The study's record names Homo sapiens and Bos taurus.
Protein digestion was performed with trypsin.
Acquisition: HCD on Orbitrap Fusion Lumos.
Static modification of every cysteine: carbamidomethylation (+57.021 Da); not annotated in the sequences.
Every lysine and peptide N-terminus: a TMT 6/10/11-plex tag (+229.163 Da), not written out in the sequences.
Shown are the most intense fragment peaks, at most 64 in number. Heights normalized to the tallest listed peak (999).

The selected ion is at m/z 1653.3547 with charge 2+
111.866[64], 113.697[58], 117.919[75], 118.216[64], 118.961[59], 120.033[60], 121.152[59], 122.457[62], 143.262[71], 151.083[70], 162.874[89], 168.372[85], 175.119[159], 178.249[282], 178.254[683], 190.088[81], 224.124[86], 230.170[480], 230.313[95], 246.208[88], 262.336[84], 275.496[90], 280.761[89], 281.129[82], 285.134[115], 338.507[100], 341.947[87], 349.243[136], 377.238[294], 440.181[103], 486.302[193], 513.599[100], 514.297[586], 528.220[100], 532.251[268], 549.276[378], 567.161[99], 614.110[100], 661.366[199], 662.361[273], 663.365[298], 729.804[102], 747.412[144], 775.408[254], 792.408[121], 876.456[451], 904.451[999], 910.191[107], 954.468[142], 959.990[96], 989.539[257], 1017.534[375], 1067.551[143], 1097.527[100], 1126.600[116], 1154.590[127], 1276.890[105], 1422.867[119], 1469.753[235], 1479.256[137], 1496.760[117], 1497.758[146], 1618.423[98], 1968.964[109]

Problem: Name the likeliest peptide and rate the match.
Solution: FHFNEIHSLNVLEGSWVLYELPNYR (confidence 99%)

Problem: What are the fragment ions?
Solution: {"y1": 175.119, "whole tag": 230.170, "internal-HF": 285.134, "a1": 349.243, "b1": 377.238, "a2": 486.302, "b2": 514.297, "internal-HFNE": 528.220, "y4-NH3": 532.251, "y4": 549.276, "b3": 661.366, "y5": 662.361, "a4": 747.412, "b4": 775.408, "a5": 876.456, "b5": 904.451, "y7": 954.468, "a6": 989.539, "b6": 1017.534, "y8": 1067.551, "a7": 1126.600, "b7": 1154.590, "y12": 1496.760, "y12 M+1": 1497.758}

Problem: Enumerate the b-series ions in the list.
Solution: b1, b2, b3, b4, b5, b6 and b7.

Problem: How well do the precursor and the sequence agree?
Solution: Taking 1653.3509 as the calculated m/z, the error equals +2.3 ppm.

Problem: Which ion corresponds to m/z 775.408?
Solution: Peak m/z 775.408 -> b4: the first 4 residues (FHFN), charge 1+.